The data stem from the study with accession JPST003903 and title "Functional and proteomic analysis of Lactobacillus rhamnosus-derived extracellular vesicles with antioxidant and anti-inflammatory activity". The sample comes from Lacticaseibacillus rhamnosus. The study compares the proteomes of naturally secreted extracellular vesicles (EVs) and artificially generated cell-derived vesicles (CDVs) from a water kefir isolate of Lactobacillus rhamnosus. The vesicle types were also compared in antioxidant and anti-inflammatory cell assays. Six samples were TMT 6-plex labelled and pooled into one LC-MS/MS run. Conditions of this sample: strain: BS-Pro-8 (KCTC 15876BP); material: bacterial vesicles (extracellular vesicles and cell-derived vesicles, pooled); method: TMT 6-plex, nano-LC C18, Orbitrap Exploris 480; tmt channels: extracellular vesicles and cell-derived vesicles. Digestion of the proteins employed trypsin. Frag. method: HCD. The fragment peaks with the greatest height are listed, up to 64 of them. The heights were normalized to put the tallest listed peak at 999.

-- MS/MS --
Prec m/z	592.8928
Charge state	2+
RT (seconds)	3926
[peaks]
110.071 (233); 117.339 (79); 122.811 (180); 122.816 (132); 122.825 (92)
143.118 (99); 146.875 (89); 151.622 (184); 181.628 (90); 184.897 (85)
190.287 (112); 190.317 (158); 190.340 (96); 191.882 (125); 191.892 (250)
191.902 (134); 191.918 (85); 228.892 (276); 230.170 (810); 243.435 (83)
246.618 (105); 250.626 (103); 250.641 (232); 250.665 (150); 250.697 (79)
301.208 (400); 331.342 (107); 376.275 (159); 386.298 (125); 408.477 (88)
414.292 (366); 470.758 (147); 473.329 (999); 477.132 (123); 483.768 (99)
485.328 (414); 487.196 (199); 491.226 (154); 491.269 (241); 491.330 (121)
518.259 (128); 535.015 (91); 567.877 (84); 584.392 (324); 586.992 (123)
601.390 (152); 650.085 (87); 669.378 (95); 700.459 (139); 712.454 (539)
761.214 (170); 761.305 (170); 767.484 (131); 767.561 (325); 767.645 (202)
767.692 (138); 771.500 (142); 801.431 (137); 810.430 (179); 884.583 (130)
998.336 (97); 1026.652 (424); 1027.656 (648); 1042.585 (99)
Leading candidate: [TMT6plex]-ALAVQPK[TMT6plex]
Posterior probability: 99%
Mods: a TMT 6/10/11-plex tag on the N-terminus and a TMT 6/10/11-plex tag on K7; Elemental formula: C49[13C]8H99N11[15N]2O13; Backbone bonds with an ion: 6 of 6; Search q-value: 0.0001
Fragment matches:
230.170 intact tag
301.208 b1
376.275 y1
386.298 a2
414.292 b2
473.329 y2
485.328 b3
584.392 b4
601.390 y3
700.459 y4
712.454 b5
771.500 y5
884.583 y6